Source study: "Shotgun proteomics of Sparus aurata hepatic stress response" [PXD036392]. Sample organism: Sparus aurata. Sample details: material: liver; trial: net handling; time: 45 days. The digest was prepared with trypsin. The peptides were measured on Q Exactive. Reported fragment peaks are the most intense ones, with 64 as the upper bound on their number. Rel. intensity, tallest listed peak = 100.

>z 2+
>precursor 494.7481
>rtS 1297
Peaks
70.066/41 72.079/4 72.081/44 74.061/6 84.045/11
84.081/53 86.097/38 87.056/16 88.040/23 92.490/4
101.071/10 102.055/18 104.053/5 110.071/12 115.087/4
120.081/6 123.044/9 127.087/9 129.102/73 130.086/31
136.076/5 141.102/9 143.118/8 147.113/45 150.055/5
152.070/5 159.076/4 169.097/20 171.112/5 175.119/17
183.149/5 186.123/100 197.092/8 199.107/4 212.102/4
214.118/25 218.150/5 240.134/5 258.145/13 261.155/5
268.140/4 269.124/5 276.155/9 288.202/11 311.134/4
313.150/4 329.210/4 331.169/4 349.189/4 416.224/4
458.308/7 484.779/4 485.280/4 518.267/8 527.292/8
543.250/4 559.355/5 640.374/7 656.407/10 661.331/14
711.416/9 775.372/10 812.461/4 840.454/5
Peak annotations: y1 +K = 147.113, y2 +A = 218.150, y3 +M = 349.189, y6 +PSQ = 661.331, y6++ = 331.169, y7 +N = 775.372, b2 +NV = 214.118, y1-H2O = 129.102, y1-NH3 = 130.086, b2-NH3 = 197.092, b3-NH3 = 311.134, a1 = 87.056, a2 = 186.123, int(NP) = 212.102, int(PSQ) = 313.150, immonium P = 70.066, immonium V = 72.081, immonium Q-NH3 = 84.045, immonium K-NH3 = 84.081, immonium Q = 101.071, immonium M = 104.053
Best candidate: NVNPSQMAK (high, 99%)
Modified residues: none | Chemical formula: C40H69N13O14S | Monoisotopic mass: 987.4808 Da | Explained intensity: 59% | Source protein: Signal recognition particle 54 kDa protein (SRP54, A0A671YK47) | Residues: 449-457 | Precursor neutral mass: 987.482 Da | Order not fixed by the main ion series: N1-V2, P4-Q6
Further peaks fit a co-eluting peptide: QREEVGKPTAVIR, charge 3, m/z 494.95; its peaks: y1 = 175.119, y2 = 288.202, y4 = 458.308, b4 = 543.250, y5 = 559.355, y6 = 656.407